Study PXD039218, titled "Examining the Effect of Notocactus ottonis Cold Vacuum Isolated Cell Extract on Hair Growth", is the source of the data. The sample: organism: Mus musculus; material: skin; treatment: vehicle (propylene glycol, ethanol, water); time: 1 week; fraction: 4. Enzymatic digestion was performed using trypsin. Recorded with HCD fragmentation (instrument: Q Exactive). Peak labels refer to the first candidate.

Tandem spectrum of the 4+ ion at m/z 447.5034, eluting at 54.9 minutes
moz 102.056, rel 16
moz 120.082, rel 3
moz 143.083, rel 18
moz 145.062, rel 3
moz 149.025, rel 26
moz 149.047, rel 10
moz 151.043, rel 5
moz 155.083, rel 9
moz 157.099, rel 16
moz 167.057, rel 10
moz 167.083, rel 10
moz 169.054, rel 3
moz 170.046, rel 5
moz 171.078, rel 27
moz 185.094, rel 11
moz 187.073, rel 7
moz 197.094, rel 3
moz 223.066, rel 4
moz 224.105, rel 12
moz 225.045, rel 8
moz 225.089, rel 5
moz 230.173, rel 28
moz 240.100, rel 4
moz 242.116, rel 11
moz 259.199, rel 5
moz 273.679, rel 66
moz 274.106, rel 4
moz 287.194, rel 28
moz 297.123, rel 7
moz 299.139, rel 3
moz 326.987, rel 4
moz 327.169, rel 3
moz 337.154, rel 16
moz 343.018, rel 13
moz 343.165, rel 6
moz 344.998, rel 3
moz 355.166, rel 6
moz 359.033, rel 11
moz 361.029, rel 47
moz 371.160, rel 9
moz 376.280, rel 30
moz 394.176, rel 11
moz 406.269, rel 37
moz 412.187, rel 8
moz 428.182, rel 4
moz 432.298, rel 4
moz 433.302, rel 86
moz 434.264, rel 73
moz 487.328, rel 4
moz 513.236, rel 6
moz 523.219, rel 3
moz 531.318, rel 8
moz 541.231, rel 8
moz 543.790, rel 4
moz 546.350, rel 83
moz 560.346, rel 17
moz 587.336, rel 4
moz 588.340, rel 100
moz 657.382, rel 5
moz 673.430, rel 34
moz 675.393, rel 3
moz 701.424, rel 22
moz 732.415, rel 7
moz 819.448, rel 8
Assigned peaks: {"376.280": "y1 +K[+229.1629]", "433.302": "y2 +G", "546.350": "y3 +P[+15.9949]", "273.679": "y3^2", "675.393": "y4 +E", "732.415": "y5 +G", "819.448": "y6 +S", "543.790": "y9^2 +P[+15.9949]GP", "287.194": "b1 +[+229.1629]-G", "434.264": "b2 +F", "531.318": "b3 +P", "588.340": "b4 +G", "701.424": "b5 +L", "657.382": "y4-H2O", "259.199": "a1", "406.269": "a2", "560.346": "a4", "673.430": "a5", "143.083": "internal P[+15.9949]G-CO", "145.062": "internal SG", "155.083": "internal PG", "157.099": "internal PS-CO", "167.083": "internal PS-H2O", "171.078": "internal P[+15.9949]G", "185.094": "internal PS", "187.073": "internal GE", "224.105": "internal GPS-H2O", "242.116": "internal GPS", "274.106": "internal SGE", "299.139": "internal GPSG", "355.166": "internal P[+15.9949]GPS", "371.160": "internal PSGE", "412.187": "internal P[+15.9949]GPSG", "541.231": "internal P[+15.9949]GPSGE", "102.056": "imm E", "120.082": "imm F", "230.173": "whole tag"}
Rank 1: [+229.1629]-GFPGLP[+15.9949]GPSGEP[+15.9949]GK[+229.1629] - medium
Observed mass: 1785.984 Da